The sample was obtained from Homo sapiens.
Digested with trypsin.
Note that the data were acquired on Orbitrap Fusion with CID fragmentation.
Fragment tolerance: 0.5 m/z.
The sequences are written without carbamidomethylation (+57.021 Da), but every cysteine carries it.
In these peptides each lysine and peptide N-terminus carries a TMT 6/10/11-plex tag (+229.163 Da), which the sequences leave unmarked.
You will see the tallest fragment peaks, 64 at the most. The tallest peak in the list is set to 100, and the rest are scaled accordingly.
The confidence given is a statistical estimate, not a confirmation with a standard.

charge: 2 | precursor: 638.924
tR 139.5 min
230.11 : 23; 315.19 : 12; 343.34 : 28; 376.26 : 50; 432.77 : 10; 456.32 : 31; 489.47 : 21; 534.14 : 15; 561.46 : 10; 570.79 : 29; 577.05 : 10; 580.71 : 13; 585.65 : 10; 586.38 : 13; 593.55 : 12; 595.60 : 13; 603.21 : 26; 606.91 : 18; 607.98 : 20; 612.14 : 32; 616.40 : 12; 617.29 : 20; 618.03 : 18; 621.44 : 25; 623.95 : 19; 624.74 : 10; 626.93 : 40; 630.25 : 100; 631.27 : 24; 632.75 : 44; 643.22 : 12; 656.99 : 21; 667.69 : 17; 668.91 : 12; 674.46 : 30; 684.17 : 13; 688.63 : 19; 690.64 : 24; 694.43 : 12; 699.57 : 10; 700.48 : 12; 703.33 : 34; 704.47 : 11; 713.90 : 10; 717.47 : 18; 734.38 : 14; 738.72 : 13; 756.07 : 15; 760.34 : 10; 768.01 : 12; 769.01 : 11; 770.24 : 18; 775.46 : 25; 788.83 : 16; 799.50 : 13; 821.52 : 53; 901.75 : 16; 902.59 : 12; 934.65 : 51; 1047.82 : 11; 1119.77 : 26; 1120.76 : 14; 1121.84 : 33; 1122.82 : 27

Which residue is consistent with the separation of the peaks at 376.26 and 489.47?
Measured gap 113.21 versus residue mass 113.08: a match to leucine or isoleucine (L/I).

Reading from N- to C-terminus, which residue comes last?
Lysine (K).

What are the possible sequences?
LLFNALK 99%

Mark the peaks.
* 376.26 = y1
* 489.47 = y2
* 674.46 = y4
* 821.52 = y5
* 934.65 = y6
* 343.34 = b1
* 456.32 = b2
* 717.47 = b4
* 700.48 = b4-NH3
* 315.19 = a1
* 630.25 = p-H2O++